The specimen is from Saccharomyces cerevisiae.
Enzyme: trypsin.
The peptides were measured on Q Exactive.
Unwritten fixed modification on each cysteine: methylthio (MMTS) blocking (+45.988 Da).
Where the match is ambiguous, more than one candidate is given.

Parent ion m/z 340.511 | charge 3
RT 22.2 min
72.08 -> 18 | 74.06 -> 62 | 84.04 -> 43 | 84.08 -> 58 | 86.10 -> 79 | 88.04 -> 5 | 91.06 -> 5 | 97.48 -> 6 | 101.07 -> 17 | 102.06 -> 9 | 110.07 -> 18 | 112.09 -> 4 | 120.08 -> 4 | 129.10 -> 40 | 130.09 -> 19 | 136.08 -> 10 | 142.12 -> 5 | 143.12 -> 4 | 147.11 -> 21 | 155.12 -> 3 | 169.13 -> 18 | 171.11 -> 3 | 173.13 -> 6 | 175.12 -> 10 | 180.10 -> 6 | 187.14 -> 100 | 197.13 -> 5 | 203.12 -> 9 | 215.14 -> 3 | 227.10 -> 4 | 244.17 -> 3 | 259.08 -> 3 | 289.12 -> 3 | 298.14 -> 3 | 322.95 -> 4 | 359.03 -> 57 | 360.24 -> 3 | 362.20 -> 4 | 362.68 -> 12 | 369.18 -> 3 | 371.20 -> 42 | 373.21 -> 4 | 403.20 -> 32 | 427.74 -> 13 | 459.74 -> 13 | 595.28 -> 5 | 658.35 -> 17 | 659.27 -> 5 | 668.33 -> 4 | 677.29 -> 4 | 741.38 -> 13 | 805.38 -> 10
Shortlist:
1. TIM(+15.99)ERPEK (0.99)
Molecular formula: C42H74N12O15S; Calculated monoisotopic mass: 1018.5117 Da; Explained intensity: 69%; Bonds covered: 5 of 7; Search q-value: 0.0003; Measured neutral mass: 1018.511 Da; Order not shown by the fragments: E4-R5, P6-E7
Peak identities: {"y1++": 74.06, "imm(E-H2O)": 84.04, "imm(K-NH3)": 84.08, "imm(L/I)": 86.10, "imm(E)": 102.06, "imm(R-NH3)": 112.09, "y1-H2O": 129.10, "y1-NH3": 130.09, "y1": 147.11, "a2": 187.14, "b2-H2O": 197.13, "b2": 215.14, "internal-PE": 227.10, "y6-CH4SO++": 371.20, "y3": 373.21, "y6++": 403.20, "y7-CH4SO++": 427.74, "y7++": 459.74, "y5": 658.35, "y6-CH4SO": 741.38, "y6": 805.38}